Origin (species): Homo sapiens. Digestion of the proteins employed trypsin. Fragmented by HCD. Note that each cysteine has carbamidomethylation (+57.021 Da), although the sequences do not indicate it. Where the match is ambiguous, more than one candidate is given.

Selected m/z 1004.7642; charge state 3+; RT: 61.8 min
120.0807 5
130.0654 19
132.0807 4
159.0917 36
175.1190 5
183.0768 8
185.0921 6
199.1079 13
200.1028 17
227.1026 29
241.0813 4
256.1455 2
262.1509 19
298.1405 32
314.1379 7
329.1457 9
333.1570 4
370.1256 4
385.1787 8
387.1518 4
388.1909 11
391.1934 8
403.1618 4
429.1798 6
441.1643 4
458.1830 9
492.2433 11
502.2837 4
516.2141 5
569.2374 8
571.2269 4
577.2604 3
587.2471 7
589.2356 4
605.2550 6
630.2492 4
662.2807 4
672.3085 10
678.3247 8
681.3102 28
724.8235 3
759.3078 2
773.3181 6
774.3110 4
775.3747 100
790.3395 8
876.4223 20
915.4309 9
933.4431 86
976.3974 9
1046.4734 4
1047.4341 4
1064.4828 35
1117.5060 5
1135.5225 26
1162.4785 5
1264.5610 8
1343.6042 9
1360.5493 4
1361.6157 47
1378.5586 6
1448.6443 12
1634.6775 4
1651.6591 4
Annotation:
mz,ion
120.0807,imm F
159.0917,imm W
175.1190,y1
183.0768,b2-NH3
185.0921,int(SP)
199.1079,int(TP)
200.1028,b2
227.1026,int(PE)
262.1509,y2
298.1405,int(PEA)
329.1457,b3
333.1570,int(FGQ)
387.1518,int(QEE)
388.1909,y6(2+)
391.1934,y3
403.1618,int(EWS)
429.1798,int(PEAM)
441.1643,b4-NH3
458.1830,b4
492.2433,y4
577.2604,a5
587.2471,b5-H2O
605.2550,b5
662.2807,b6
672.3085,y12-H2O(2+)
678.3247,y5
681.3102,y12(2+)
724.8235,y13(2+)
773.3181,b7-NH3
775.3747,y6
790.3395,b7
876.4223,y7
915.4309,y8-H2O
933.4431,y8
976.3974,b9
1046.4734,y9-H2O
1064.4828,y9
1117.5060,y10-H2O
1135.5225,y10
1162.4785,b10
1264.5610,y11
1343.6042,y12-H2O
1360.5493,b12-H2O
1361.6157,y12
1378.5586,b12
1448.6443,y13
1651.6591,b14
What it could be:
- AQEEFGQGEWSEWSPEAMGTPWTESR | confident, 99%
PTMs: none; Chemical formula: C132H182N34O46S; Error: +1.3 ppm; Intensity explained: 89%; Organism: Homo sapiens; Order taken from the database: A1-Q2, G8-E9, S11-E12